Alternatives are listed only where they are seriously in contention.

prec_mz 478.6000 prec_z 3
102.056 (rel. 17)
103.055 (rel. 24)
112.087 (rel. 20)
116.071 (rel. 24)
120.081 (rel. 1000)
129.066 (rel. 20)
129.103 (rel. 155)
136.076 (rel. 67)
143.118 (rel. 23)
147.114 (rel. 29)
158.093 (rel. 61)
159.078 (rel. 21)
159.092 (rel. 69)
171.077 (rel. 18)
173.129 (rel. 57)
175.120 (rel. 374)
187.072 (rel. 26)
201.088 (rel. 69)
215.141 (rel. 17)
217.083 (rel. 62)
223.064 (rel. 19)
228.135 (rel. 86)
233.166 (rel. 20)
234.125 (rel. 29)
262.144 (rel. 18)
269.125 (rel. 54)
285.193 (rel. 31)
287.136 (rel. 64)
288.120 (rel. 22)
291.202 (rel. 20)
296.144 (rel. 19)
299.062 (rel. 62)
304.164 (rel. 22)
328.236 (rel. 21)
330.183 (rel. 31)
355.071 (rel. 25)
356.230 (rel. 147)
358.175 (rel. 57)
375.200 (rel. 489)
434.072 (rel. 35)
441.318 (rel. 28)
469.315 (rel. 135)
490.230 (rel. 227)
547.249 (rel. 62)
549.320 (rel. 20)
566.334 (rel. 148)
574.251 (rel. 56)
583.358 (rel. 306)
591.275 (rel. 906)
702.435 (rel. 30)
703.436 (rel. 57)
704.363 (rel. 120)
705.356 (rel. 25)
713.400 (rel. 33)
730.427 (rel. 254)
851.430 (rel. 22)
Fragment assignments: 175.120 y1+; 304.164 y2+; 375.200 y3+; 490.230 y4+; 591.275 y5+; 296.144 y5++; 704.363 y6+; 851.430 y7+; 285.193 b3+; 356.230 b4+; 469.315 b5+; 583.358 b6+; 730.427 b7+; 158.093 y1-NH3+; 287.136 y2-NH3+; 358.175 y3-NH3+; 574.251 y5-NH3+; 566.334 b6-NH3+; 713.400 b7-NH3+; 328.236 a4+; 441.318 a5+; 702.435 a7+; 159.078 int DA-CO; 187.072 int DA; 201.088 int AE; 215.141 int IT; 217.083 int TD; 228.135 int IN; 288.120 int TDA; 102.056 imm. E; 112.087 imm. R-NH3; 120.081 imm. F
Plausible peptides:
1. KGVAINFITDAER, probability 99%
Mods: none; Chemical formula: C63H104N18O20; Mass error: +7.5 ppm; Bond coverage: 10 of 12; Taxon: Dictyostelium discoideum

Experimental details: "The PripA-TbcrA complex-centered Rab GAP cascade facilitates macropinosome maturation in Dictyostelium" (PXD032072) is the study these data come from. The specimen is from Dictyostelium discoideum. The sample was digested using trypsin. Instrument used: Q Exactive. Fragmentation used: HCD.